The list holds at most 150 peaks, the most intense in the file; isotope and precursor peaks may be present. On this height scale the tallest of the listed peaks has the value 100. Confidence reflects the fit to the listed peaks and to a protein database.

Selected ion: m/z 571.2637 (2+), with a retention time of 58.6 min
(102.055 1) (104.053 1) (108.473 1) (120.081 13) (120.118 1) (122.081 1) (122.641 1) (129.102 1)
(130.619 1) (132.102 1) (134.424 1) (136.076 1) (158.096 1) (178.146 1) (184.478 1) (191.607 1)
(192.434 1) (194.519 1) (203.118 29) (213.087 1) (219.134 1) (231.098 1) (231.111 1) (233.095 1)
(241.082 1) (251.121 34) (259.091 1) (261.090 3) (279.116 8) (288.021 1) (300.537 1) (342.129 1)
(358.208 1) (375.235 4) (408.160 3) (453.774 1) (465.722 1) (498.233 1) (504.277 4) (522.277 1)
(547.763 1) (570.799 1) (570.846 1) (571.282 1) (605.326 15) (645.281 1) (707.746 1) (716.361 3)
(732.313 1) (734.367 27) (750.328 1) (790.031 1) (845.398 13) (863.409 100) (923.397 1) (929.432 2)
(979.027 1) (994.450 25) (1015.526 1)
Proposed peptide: FMEETERSL (99%)
Modified residues: none | Chemical formula: C48H76N12O18S | Monoisotopic mass: 1140.5121 Da | Mass error: +0.6 ppm | Explained intensity: 84% | Backbone bonds with an ion: 8 of 8 | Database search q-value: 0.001 | Protein: T-complex protein 1 subunit eta (CCT7, Q99832) | Position in protein: 381-389 | Protein's organism: Homo sapiens | Observed mass: 1140.513 Da | Order not fixed by the main ion series: none
Fragment ions:
102.055 → E immonium
104.053 → M immonium
120.081 → F immonium
132.102 → y1
213.087 → int ET-H2O
219.134 → y2
231.098 → int ET
233.095 → int ME-CO
241.082 → int EE-H2O
251.121 → a2
259.091 → int EE
261.090 → int ME
279.116 → b2
358.208 → y3-NH3
375.235 → y3
408.160 → b3
504.277 → y4
605.326 → y5
716.361 → y6-H2O
734.367 → y6
845.398 → y7-H2O
863.409 → y7
923.397 → b7
994.450 → y8

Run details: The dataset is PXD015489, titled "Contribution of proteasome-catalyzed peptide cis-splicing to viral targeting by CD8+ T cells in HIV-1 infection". Taxon: Homo sapiens. Experimental condition: strain: CD4.221 HLA-C*03:03 transfectant; material: B cell line cells; treatment: HIV-1 NL4-3 infection; extract: HLA class I-bound peptides (W6/32 immunoprecipitation). The analysis was done without digesting the sample with a protease. The instrument was Orbitrap Fusion Lumos.